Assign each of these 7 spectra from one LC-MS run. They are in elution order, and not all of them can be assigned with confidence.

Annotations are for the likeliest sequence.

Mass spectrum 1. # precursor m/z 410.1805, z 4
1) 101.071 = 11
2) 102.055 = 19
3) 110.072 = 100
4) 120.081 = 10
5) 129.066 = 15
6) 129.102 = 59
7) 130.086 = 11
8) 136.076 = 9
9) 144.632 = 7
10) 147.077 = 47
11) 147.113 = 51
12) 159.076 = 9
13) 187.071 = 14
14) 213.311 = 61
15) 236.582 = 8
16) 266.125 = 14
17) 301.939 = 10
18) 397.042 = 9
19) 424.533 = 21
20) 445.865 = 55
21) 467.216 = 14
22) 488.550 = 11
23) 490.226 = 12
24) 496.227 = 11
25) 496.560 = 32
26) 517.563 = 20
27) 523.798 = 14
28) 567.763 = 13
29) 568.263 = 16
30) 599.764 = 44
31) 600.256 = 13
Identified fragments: -
Sequences that fit: no reliable match

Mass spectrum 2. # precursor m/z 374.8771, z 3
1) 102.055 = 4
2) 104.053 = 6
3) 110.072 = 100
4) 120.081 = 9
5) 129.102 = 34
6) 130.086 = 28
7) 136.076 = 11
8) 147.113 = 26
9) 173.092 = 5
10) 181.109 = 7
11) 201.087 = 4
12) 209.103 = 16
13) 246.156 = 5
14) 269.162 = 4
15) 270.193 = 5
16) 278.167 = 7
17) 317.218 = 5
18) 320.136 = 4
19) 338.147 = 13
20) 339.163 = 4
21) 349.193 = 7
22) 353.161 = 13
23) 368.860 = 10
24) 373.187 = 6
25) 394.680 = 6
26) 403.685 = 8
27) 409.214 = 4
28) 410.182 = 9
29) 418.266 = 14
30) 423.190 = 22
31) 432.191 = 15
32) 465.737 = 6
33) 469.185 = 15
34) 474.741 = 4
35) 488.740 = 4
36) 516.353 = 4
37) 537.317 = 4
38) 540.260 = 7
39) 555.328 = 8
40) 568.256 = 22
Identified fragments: y1 +K = 147.11, b2 +RL = 270.19, y1-H2O = 129.10, y1-NH3 = 130.09, immonium Y = 136.08
Sequences that fit: {"RLYSNWRK": 0.40}
Probable second peptide in the scan: HAEMVHTGLK/3 at m/z 374.86, with b2 = 209.10, y3 = 317.22, b3 = 338.15, y4 = 418.27, b4 = 469.19, y5 = 555.33, b5 = 568.26

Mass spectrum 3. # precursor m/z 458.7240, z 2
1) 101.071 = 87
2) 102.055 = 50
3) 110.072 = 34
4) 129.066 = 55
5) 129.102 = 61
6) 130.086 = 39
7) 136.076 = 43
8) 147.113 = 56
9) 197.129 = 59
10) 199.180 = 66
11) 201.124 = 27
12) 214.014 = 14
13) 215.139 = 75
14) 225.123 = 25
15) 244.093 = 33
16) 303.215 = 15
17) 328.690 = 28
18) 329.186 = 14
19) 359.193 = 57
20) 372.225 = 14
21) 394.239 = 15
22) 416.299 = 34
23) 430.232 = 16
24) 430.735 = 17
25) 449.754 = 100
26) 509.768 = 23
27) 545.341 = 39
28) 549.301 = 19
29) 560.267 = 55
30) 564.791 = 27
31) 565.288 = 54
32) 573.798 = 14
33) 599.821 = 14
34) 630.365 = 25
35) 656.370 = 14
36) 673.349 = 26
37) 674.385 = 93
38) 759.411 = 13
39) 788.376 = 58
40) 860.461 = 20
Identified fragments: -
Sequences that fit: no reliable match

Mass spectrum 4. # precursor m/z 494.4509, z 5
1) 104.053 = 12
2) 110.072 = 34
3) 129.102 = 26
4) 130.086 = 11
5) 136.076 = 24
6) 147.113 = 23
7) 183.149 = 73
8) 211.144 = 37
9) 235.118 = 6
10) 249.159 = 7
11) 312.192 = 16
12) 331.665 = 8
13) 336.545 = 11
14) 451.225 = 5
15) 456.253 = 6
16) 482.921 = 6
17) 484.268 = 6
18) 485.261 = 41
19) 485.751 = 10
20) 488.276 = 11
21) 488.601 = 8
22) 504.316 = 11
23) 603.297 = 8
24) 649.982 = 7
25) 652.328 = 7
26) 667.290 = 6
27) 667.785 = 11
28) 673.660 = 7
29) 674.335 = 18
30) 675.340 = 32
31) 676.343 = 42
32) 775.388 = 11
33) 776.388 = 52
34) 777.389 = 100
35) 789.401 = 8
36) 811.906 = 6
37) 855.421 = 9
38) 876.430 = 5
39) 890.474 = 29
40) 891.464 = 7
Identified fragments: -
Sequences that fit: unidentified

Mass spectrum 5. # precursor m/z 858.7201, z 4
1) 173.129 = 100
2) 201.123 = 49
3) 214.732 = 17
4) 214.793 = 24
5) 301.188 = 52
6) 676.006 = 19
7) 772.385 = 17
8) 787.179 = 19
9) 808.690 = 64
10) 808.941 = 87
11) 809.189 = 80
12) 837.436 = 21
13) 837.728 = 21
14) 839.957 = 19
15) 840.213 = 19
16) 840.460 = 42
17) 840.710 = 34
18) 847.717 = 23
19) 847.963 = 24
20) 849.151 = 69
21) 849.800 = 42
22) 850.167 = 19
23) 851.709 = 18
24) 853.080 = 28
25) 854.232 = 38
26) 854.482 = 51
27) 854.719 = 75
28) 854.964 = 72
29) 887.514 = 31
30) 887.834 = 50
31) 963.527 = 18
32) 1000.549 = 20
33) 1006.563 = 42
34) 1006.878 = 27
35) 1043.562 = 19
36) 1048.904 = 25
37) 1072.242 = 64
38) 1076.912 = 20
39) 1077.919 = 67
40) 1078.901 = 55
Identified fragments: -
Sequences that fit: unknown

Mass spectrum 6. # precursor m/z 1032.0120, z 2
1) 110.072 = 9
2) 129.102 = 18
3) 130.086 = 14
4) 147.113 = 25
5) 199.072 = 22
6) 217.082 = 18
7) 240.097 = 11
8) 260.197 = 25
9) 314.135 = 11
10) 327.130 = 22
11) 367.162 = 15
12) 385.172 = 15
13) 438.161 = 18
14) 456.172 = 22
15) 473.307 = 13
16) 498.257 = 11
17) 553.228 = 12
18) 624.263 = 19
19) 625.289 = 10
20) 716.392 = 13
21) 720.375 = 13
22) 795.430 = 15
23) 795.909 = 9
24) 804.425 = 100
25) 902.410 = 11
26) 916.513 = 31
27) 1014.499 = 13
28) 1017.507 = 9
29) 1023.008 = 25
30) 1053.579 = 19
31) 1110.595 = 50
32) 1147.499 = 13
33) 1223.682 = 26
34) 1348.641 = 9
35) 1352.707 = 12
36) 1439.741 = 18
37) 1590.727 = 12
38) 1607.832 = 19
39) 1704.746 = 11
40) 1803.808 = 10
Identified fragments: -
Sequences that fit: unidentified

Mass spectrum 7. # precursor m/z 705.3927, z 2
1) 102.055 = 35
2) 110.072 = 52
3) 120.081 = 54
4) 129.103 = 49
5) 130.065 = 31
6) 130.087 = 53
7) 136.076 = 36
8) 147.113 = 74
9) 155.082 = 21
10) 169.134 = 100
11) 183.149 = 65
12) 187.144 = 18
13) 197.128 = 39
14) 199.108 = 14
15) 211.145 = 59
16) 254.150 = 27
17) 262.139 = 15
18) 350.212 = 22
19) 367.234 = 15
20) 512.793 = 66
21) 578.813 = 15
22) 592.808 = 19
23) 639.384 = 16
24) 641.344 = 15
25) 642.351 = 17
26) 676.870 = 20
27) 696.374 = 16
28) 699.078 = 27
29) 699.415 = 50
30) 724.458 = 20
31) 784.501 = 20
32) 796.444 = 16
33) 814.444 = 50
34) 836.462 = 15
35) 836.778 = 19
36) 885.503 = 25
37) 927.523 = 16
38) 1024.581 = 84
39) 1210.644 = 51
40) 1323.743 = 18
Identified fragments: y1 +K = 147.11, y12++ = 641.34, b6 = 642.35, b8 +TA = 814.44, b9 +L = 927.52, y1-H2O = 129.10, y1-NH3 = 130.09, prec-H2O++ = 696.37, immonium H = 110.07
Sequences that fit: {"KLGDLDTALHQAK": 0.70}
Probable second peptide in the scan: IPVGPETLGRIM(ox)NVIGEPIDERGPIK/4 at m/z 704.89, with b2 = 211.15, b4 = 367.23, y6 = 699.42, y9 = 1024.58, y12 = 1323.74

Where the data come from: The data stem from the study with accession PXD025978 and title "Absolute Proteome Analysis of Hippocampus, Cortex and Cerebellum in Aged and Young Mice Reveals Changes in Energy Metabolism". Sample source (organism): Mus musculus. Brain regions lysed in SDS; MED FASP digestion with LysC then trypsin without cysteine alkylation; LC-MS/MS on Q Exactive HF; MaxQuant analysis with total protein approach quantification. Experimental condition: strain: C57BL/10J; extract: SDS lysate, MED FASP LysC and trypsin digest. Proteolysis: trypsin. Precursors were fragmented using HCD; instrument: Q Exactive HF.